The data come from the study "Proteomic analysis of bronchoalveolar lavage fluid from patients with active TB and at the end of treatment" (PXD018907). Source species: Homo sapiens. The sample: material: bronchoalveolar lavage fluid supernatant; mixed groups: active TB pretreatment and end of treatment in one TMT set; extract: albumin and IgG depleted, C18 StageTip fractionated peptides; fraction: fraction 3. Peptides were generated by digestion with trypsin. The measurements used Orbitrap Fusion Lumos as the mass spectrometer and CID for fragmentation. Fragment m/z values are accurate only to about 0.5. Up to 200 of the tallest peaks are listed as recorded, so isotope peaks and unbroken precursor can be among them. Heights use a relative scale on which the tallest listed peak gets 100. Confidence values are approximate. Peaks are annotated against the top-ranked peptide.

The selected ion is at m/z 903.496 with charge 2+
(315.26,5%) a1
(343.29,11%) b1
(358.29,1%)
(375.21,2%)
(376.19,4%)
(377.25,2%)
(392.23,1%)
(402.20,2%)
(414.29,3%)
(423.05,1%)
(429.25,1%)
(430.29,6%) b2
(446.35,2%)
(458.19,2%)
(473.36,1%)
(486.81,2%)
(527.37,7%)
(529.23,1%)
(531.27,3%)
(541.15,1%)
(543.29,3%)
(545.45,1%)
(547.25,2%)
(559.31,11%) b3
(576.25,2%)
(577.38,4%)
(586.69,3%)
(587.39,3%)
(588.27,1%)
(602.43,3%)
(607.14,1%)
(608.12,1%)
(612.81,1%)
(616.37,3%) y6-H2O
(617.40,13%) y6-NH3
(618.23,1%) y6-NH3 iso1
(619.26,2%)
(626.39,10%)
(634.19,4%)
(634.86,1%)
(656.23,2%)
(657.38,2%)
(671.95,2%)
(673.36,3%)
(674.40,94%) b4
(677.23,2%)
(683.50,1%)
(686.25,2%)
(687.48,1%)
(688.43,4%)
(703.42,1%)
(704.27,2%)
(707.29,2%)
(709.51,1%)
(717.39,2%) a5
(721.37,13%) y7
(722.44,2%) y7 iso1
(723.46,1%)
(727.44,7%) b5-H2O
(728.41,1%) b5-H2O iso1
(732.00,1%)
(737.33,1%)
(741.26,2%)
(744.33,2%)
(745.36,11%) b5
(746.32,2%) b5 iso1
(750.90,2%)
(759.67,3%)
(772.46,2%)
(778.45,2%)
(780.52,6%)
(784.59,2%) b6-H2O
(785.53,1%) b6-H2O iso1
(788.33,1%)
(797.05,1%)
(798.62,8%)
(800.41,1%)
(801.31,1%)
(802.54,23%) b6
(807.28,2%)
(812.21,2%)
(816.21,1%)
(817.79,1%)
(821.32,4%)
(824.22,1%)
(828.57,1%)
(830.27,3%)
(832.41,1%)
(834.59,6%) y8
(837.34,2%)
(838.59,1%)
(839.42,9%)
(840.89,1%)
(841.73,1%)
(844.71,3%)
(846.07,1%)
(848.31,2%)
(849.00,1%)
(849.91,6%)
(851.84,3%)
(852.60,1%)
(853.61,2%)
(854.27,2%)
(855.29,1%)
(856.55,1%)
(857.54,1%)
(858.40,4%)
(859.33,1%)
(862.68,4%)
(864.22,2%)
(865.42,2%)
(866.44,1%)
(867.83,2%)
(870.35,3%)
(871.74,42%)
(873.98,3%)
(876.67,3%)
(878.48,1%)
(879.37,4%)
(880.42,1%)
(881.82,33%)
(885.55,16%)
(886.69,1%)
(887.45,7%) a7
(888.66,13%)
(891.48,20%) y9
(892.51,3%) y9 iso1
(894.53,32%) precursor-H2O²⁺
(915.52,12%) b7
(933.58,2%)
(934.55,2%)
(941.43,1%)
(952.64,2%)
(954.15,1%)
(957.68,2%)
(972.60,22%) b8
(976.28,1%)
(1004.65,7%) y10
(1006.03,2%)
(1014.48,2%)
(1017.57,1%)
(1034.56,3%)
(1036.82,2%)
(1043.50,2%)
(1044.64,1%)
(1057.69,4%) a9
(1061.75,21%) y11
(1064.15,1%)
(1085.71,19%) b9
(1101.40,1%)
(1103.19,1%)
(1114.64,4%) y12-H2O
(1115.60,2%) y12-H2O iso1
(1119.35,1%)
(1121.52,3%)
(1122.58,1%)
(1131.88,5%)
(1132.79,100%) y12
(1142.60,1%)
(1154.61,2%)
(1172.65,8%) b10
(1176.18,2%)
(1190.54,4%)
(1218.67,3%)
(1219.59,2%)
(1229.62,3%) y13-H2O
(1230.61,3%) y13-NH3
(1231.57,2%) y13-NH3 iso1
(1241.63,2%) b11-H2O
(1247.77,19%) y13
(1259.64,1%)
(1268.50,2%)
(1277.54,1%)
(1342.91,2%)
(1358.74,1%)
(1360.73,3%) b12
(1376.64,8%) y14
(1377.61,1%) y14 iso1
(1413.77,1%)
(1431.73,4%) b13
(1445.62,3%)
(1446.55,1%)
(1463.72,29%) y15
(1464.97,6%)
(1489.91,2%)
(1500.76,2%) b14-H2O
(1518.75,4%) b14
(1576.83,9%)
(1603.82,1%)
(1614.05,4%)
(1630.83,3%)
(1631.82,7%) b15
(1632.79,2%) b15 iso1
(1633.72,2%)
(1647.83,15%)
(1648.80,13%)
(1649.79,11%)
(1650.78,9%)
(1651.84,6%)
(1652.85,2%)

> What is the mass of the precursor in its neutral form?
1804.977 Da [(m/z − 1.00728) × 2].

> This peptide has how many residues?
It contains 16 residues.

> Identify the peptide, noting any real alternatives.
- [TMT6plex]-LSEDAGLGISSTASLR 0.99

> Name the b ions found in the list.
b1, b2, b3, b4, b5, b6, b7, b8, b9, b10, b12, b13, b14 and b15.